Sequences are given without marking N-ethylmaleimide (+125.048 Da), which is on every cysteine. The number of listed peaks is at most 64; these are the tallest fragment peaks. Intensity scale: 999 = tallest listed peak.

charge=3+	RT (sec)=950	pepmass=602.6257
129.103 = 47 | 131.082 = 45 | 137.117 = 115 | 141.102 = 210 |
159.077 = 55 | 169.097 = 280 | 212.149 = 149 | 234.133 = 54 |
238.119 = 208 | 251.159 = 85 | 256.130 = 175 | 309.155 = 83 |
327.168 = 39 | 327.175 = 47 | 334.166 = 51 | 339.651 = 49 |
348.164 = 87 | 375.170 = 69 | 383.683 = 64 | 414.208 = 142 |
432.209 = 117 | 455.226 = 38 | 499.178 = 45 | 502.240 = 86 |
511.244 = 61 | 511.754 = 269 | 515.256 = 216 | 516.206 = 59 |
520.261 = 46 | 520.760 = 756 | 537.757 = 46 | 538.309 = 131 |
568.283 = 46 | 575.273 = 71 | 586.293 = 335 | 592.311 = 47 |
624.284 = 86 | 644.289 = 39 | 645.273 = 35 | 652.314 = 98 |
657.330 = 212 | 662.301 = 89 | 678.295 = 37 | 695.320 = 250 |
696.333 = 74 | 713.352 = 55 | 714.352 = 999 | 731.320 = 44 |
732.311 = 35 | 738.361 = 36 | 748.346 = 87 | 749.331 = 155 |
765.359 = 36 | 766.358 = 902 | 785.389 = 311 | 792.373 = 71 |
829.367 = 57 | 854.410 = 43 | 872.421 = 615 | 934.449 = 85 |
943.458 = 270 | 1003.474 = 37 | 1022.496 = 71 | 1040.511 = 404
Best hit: NK[Label:13C(6)15N(2)]NGSDAAPASAGAATSDGK[Label:13C(6)15N(2)]
Confidence: confident
Chemical formula: C58[13C]12H116N20[15N]4O31; Explained intensity: 88%; Bonds covered: 14 of 19; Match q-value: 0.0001; From protein: Coronin (coro, A0A0B4KEJ7); Taxon: Drosophila melanogaster
Assignments: internal-AS-CO at 131.082, y1-H2O at 137.117, internal-AP-CO at 141.102, internal-AS at 159.077, internal-AP at 169.097, y2 at 212.149, b2-NH3 at 234.133, internal-PAS-H2O at 238.119, b2 at 251.159, internal-PAS at 256.130, internal-APAS at 327.168, y3 at 327.175, b7-NH3²⁺ at 339.651, b7²⁺ at 348.164, b8-NH3²⁺ at 375.170, b8²⁺ at 383.683, y4 at 414.208, b9²⁺ at 432.209, internal-PASAGA at 455.226, b11-H2O²⁺ at 502.240, b11²⁺ at 511.244, y12-H2O²⁺ at 511.754, y5 at 515.256, y12²⁺ at 520.760, b12-H2O²⁺ at 537.757, y6-H2O at 568.283, b13²⁺ at 575.273, y6 at 586.293, b6 at 624.284, y7 at 657.330, b7-NH3 at 678.295, b7 at 695.320, y8 at 714.352, a8 at 738.361, b8-H2O at 748.346, b8-NH3 at 749.331, b8 at 766.358, y9 at 785.389, y10-H2O at 854.410, y10 at 872.421, b10 at 934.449, y11 at 943.458, b11-H2O at 1003.474, y12-H2O at 1022.496, y12 at 1040.511

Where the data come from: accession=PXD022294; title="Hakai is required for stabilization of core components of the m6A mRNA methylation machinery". The sample comes from Drosophila melanogaster. Conditions of this sample: strain: S2R+; material: cells; silac mix: Hakai knockdown (heavy) vs lacZ control knockdown (light), forward. Digestion enzyme: trypsin. The instrument was Q Exactive Plus, and the fragmentation method was HCD.